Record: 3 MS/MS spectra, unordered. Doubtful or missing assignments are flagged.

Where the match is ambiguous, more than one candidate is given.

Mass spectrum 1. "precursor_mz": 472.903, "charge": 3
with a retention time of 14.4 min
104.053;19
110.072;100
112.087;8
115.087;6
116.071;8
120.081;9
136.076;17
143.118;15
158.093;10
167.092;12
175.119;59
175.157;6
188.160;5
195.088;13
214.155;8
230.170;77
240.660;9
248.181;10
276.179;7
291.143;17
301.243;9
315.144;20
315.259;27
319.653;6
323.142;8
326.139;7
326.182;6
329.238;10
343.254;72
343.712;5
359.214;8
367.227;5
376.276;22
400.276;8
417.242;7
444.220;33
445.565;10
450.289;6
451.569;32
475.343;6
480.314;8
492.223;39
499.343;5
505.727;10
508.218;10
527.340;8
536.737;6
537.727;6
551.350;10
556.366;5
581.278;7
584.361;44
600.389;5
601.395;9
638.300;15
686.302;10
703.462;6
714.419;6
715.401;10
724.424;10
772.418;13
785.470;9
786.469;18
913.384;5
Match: (+229.16)-IPSGM(+15.99)GHGMER (prob. 0.70) / (+229.16)-IPSGMGHGM(+15.99)ER (prob. 0.30)
Ions assigned, assuming the first:
104.053;19 [imm. M]
110.072;100 [imm. H]
112.087;8 [imm. R-NH3]
115.087;6 [unknown]
116.071;8 [unknown]
120.081;9 [unknown]
136.076;17 [unknown]
143.118;15 [unknown]
158.093;10 [y1-NH3]
167.092;12 [GH-CO internal]
175.119;59 [y1]
175.157;6 [unknown]
188.160;5 [unknown]
195.088;13 [GH internal]
214.155;8 [unknown]
230.170;77 [cleaved tag]
240.660;9 [unknown]
248.181;10 [unknown]
276.179;7 [unknown]
291.143;17 [unknown]
301.243;9 [unknown]
315.144;20 [y5²⁺]
315.259;27 [a1]
319.653;6 [unknown]
323.142;8 [unknown]
326.139;7 [unknown]
326.182;6 [unknown]
329.238;10 [unknown]
343.254;72 [b1]
343.712;5 [unknown]
359.214;8 [unknown]
367.227;5 [unknown]
376.276;22 [unknown]
400.276;8 [unknown]
417.242;7 [unknown]
444.220;33 [unknown]
445.565;10 [unknown]
450.289;6 [unknown]
451.569;32 [p-CH4SO³⁺]
475.343;6 [unknown]
480.314;8 [unknown]
492.223;39 [y4]
499.343;5 [a3]
505.727;10 [y10-CH4SO²⁺]
508.218;10 [unknown]
527.340;8 [b3]
536.737;6 [unknown]
537.727;6 [y10²⁺]
551.350;10 [unknown]
556.366;5 [a4]
581.278;7 [unknown]
584.361;44 [b4]
600.389;5 [unknown]
601.395;9 [unknown]
638.300;15 [unknown]
686.302;10 [y6]
703.462;6 [unknown]
714.419;6 [unknown]
715.401;10 [unknown]
724.424;10 [b6-CH4SO]
772.418;13 [unknown]
785.470;9 [unknown]
786.469;18 [unknown]
913.384;5 [unknown]

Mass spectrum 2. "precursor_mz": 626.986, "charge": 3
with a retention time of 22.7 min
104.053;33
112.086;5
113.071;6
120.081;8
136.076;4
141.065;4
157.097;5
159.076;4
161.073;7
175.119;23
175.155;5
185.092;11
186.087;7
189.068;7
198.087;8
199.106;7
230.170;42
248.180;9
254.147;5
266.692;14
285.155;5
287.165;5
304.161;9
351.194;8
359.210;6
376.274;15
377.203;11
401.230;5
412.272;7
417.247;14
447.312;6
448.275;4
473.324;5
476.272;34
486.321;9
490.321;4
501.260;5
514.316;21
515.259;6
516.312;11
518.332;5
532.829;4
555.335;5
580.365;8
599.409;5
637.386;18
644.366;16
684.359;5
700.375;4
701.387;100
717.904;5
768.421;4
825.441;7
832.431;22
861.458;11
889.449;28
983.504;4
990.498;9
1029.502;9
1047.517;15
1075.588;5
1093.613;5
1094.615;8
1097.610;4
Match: (+229.16)-M(+15.99)VPAGMGTGMGQVIER (prob. 0.99)
Ions assigned:
104.053;33 [imm. M]
112.086;5 [imm. R-NH3]
113.071;6 [unknown]
120.081;8 [unknown]
136.076;4 [unknown]
141.065;4 [GT-H2O internal]
157.097;5 [unknown]
159.076;4 [GT internal]
161.073;7 [GM-CO internal]
175.119;23 [y1]
175.155;5 [unknown]
185.092;11 [unknown]
186.087;7 [GQ internal]
189.068;7 [GM internal]
198.087;8 [unknown]
199.106;7 [unknown]
230.170;42 [cleaved tag]
248.180;9 [unknown]
254.147;5 [unknown]
266.692;14 [unknown]
285.155;5 [GQV internal]
287.165;5 [unknown]
304.161;9 [y2]
351.194;8 [y6²⁺]
359.210;6 [unknown]
376.274;15 [unknown]
377.203;11 [b1]
401.230;5 [unknown]
412.272;7 [unknown]
417.247;14 [y3]
447.312;6 [unknown]
448.275;4 [a2]
473.324;5 [unknown]
476.272;34 [b2]
486.321;9 [unknown]
490.321;4 [unknown]
501.260;5 [unknown]
514.316;21 [unknown]
515.259;6 [y10-H2O²⁺]
516.312;11 [y4]
518.332;5 [unknown]
532.829;4 [unknown]
555.335;5 [unknown]
580.365;8 [b4-CH4SO]
599.409;5 [unknown]
637.386;18 [b5-CH4SO]
644.366;16 [b4]
684.359;5 [y6-NH3]
700.375;4 [unknown]
701.387;100 [b5]
717.904;5 [unknown]
768.421;4 [unknown]
825.441;7 [unknown]
832.431;22 [b6]
861.458;11 [a7]
889.449;28 [b7]
983.504;4 [unknown]
990.498;9 [b8]
1029.502;9 [b9-H2O]
1047.517;15 [b9]
1075.588;5 [unknown]
1093.613;5 [unknown]
1094.615;8 [unknown]
1097.610;4 [unknown]

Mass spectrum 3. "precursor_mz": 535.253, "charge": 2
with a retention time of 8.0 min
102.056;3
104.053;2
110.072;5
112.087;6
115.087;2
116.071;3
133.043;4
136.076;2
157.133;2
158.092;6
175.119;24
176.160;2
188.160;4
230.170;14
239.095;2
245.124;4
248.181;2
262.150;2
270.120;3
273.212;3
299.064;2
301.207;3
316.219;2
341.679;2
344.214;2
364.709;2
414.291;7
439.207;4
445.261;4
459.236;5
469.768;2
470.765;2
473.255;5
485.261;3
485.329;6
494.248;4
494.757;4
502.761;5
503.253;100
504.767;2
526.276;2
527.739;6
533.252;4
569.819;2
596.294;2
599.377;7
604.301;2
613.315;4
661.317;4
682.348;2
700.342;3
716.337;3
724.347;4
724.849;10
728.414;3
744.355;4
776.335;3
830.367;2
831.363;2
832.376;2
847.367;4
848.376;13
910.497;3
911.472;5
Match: (+229.16)-NEMGM(+15.99)SR (prob. 0.95)
Ions assigned:
102.056;3 [imm. E]
104.053;2 [imm. M]
110.072;5 [unknown]
112.087;6 [imm. R-NH3]
115.087;2 [unknown]
116.071;3 [unknown]
133.043;4 [unknown]
136.076;2 [unknown]
157.133;2 [unknown]
158.092;6 [y1-NH3]
175.119;24 [y1]
176.160;2 [unknown]
188.160;4 [unknown]
230.170;14 [cleaved tag]
239.095;2 [unknown]
245.124;4 [y2-NH3]
248.181;2 [unknown]
262.150;2 [y2]
270.120;3 [unknown]
273.212;3 [unknown]
299.064;2 [unknown]
301.207;3 [unknown]
316.219;2 [a1]
341.679;2 [unknown]
344.214;2 [b1]
364.709;2 [unknown]
414.291;7 [unknown]
439.207;4 [unknown]
445.261;4 [a2]
459.236;5 [unknown]
469.768;2 [unknown]
470.765;2 [unknown]
473.255;5 [b2]
485.261;3 [unknown]
485.329;6 [unknown]
494.248;4 [unknown]
494.757;4 [unknown]
502.761;5 [unknown]
503.253;100 [p-CH4SO²⁺]
504.767;2 [unknown]
526.276;2 [unknown]
527.739;6 [unknown]
533.252;4 [y5-CH4SO]
569.819;2 [unknown]
596.294;2 [unknown]
599.377;7 [unknown]
604.301;2 [b3]
613.315;4 [unknown]
661.317;4 [b4]
682.348;2 [unknown]
700.342;3 [unknown]
716.337;3 [unknown]
724.347;4 [unknown]
724.849;10 [unknown]
728.414;3 [unknown]
744.355;4 [b5-CH4SO]
776.335;3 [unknown]
830.367;2 [unknown]
831.363;2 [unknown]
832.376;2 [unknown]
847.367;4 [unknown]
848.376;13 [unknown]
910.497;3 [unknown]
911.472;5 [unknown]

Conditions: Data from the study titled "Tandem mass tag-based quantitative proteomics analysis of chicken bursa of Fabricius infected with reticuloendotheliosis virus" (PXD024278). The sample was obtained from Gallus gallus. Enzyme used for proteolysis: trypsin. Instrument: Q Exactive Plus (fragmentation by HCD).